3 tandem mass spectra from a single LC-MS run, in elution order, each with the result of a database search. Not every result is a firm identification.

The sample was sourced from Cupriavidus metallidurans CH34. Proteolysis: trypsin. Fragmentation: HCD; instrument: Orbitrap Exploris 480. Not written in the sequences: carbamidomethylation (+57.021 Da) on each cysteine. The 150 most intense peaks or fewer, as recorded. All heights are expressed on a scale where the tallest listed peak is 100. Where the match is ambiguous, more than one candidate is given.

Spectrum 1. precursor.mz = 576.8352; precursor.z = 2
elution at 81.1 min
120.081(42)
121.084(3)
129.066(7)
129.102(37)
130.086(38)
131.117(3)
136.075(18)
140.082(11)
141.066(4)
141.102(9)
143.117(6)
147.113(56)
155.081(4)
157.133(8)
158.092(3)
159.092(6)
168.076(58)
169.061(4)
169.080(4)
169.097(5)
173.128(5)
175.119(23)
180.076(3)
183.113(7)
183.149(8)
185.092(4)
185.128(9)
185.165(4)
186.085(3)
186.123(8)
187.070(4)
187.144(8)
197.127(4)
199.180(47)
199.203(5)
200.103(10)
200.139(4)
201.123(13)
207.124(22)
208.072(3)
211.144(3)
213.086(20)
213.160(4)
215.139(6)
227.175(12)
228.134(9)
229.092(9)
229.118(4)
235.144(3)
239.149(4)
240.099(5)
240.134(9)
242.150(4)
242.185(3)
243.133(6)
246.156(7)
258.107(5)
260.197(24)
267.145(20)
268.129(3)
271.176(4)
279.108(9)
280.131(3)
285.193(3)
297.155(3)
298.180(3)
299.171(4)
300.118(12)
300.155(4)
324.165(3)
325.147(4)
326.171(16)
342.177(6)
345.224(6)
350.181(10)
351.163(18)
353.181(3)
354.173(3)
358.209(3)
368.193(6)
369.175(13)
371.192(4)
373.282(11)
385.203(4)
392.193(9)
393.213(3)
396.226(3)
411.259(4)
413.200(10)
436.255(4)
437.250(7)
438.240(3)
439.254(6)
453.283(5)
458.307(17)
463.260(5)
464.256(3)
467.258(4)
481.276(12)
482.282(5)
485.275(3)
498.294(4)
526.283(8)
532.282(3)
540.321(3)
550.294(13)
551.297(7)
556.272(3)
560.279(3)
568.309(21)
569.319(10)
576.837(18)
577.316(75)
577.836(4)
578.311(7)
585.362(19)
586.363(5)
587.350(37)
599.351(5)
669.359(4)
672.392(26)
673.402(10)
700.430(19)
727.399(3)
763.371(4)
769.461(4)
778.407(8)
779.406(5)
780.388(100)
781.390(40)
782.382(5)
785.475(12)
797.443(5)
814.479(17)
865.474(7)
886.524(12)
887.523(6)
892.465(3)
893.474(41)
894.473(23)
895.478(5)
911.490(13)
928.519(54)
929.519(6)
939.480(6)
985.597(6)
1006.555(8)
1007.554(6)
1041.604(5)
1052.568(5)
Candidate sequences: not identified

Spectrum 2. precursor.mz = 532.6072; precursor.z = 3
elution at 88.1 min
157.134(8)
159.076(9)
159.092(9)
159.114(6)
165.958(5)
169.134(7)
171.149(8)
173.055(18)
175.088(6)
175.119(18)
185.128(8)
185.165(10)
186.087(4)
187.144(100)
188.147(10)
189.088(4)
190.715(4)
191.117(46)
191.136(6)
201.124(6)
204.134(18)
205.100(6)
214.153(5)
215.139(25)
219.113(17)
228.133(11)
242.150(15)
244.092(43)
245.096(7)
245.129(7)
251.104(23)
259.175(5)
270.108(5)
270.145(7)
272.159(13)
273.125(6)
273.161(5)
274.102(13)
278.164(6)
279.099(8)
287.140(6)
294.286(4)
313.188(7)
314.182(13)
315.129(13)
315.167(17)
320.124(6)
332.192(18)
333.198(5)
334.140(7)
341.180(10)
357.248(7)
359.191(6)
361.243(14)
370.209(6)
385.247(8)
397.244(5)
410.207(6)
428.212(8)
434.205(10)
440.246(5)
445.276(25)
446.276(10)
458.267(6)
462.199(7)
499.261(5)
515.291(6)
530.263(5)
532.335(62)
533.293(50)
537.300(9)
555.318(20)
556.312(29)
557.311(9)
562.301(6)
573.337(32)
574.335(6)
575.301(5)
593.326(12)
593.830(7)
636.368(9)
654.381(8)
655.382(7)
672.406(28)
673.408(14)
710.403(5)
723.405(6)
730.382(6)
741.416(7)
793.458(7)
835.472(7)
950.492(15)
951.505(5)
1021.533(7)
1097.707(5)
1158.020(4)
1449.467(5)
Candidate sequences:
- AFDGALAN(+0.98)YVQLQGK [90%]
Identified fragments:
191.12: a2
204.13: y2
219.11: b2
242.15: GAL internal
244.09: DGA internal
245.10: DGA internal+i
313.19: GALA internal
314.18: y3-18
315.17: y3-17
320.12: FDG internal
332.19: y3
333.20: y3+i
334.14: b3
370.21: QLQ internal
434.21: a5
445.28: y4
446.28: y4+i
462.20: b5
556.31: y5-17
557.31: y5-17+i
573.34: y5
574.34: y5+i
672.41: y6
673.41: y6+i
835.47: y7
950.49: y8
1021.53: y9

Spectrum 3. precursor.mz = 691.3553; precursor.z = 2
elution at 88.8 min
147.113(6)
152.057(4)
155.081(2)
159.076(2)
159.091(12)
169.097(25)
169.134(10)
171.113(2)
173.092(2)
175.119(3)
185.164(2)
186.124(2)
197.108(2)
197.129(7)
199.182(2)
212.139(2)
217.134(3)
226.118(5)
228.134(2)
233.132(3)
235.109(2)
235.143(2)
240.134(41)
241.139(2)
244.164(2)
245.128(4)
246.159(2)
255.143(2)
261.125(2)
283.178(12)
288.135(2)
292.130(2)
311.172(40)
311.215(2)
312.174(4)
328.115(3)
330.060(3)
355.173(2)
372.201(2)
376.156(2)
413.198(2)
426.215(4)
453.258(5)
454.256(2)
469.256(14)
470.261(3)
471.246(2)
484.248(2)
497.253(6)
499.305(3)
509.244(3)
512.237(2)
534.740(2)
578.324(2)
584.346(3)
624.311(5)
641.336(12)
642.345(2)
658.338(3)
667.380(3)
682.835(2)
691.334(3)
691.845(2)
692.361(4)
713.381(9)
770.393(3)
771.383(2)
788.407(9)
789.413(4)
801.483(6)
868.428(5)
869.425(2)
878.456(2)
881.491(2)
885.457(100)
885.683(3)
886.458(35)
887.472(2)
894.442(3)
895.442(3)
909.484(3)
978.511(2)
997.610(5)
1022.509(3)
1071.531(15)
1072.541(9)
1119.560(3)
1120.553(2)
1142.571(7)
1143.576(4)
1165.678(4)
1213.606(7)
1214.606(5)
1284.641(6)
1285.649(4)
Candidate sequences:
- PAAAWPFPTGNRP [99%]
Identified fragments:
159.08: TG internal
159.09: imm W
169.10: b2
212.14: a3
217.13: PF-28 internal
240.13: b3
241.14: b3+i
245.13: PF internal
255.14: y2-17
283.18: a4
311.17: b4
312.17: b4+i
426.22: y4-17
469.26: a5
470.26: a5+i
497.25: b5
624.31: y6-17
641.34: y6
642.35: y6+i
682.84: prec-17(2+)
770.39: y7-18
771.38: y7-17
788.41: y7
789.41: y7+i
868.43: y8-17
869.43: y8-17+i
885.46: y8
886.46: y8+i
1071.53: y9
1072.54: y9+i
1142.57: y10
1143.58: y10+i
1213.61: y11
1214.61: y11+i
1284.64: y12
1285.65: y12+i